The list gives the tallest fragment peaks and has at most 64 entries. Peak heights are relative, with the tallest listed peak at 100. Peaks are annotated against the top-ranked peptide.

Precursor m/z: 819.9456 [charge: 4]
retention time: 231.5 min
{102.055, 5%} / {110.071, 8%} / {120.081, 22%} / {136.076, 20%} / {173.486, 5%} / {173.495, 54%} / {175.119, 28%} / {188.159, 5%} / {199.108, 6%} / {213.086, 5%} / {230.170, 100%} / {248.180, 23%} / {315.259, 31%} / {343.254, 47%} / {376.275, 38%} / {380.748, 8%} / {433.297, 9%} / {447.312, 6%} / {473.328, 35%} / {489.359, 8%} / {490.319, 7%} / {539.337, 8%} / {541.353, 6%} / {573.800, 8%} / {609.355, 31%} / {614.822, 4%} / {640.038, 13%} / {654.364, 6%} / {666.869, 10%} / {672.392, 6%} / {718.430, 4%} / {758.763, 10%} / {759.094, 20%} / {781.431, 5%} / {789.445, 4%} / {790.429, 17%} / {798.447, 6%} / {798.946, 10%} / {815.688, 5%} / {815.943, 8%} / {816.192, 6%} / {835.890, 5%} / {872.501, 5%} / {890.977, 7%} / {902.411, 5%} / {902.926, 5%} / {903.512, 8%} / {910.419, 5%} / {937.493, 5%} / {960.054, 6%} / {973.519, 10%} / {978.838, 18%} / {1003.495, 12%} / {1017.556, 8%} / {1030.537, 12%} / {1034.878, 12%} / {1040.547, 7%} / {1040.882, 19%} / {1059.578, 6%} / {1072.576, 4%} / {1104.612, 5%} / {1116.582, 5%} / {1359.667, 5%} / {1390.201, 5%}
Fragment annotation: 230.170 = tag ion, 343.254 = b1, 609.355 = y8^2+, 315.259 = a1, 175.119 = y1, 759.094 = y15^3+ iso1, 978.838 = y21^3+, 640.038 = y12^3+, 1034.878 = b21^3+, 1030.537 = b14^2+, 1003.495 = b7, 758.763 = y15^3+, 666.869 = y9^2+, 815.943 = precursor-NH3^4+ iso1, 380.748 = y4^2+, 816.192 = precursor-NH3^4+ iso2, 541.353 = b3, 672.392 = b4, 872.501 = y5-NH3, 1359.667 = b10, 1116.582 = b8, 815.688 = precursor-NH3^4+, 102.055 = immonium E, 1104.612 = y7, 1072.576 = y14-NH3^2+
Shortlist: {"[+229.1629]-LPTMSEDLQDK[+229.1629]IDDLSQEIK[+229.1629]DR": 0.99}
Mods: a TMT 6/10/11-plex tag on the N-terminus, a TMT 6/10/11-plex tag on K11 and a TMT 6/10/11-plex tag on K20 | Chemical formula: C132[13C]12H241N32[15N]3O48S | Error: +0.2 ppm | Share of listed intensity explained: 49% | Precursor neutral mass: 3275.753 Da | Residues whose order the peaks leave open: P2-T3, S5-D7, Q9-D10, K11-D13, S16-E18, I19-D21

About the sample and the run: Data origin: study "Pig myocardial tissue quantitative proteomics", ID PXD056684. The analysed material came from Sus scrofa domesticus. The study asks how low cumulative doses of doxorubicin affect the myocardium of pigs with pre-existing left ventricular pressure overload from aortic banding. Sixteen pigs were split into control, doxorubicin, banding and banding plus doxorubicin groups, and the heart tissue was analysed by TMT10plex quantitative proteomics, with groups mixed within each multiplex run. Cleaved with trypsin. How were the spectra acquired? On Orbitrap Fusion, using HCD.